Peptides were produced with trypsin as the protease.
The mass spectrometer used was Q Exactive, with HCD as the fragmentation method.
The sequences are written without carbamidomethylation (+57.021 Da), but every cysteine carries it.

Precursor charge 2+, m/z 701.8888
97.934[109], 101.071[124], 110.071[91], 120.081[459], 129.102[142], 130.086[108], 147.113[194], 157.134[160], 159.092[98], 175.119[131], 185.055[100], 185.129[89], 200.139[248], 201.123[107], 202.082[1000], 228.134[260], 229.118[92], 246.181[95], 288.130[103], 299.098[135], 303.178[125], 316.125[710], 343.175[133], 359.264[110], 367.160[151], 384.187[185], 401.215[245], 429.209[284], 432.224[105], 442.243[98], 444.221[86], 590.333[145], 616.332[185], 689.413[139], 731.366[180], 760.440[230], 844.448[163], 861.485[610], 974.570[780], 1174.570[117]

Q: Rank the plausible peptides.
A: SNNILTAVCALVK
Estimated confidence: near certain, 99%

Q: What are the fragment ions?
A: y1-H2O 129.102 | y1-NH3 130.086 | y1 147.113 | int. AL-CO 157.134 | b2-NH3 185.055 | int. AL 185.129 | int. NI-CO 200.139 | b2 202.082 | int. NI 228.134 | y2 246.181 | a3 288.130 | b3-NH3 299.098 | b3 316.125 | y3 359.264 | a4 401.215 | b4 429.209 | y5 590.333 | y7 760.440 | y8 861.485 | y9 974.570

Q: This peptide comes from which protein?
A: Uncharacterized protein (NEMVEDRAFT_v1g236584, A7RRY6), residues 247 to 259.

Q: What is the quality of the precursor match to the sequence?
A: m/z (calc) = 701.8898; error = -1.4 ppm.

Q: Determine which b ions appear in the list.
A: b2, b3 and b4.

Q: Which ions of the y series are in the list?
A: y1, y2, y3, y5, y7, y8 and y9.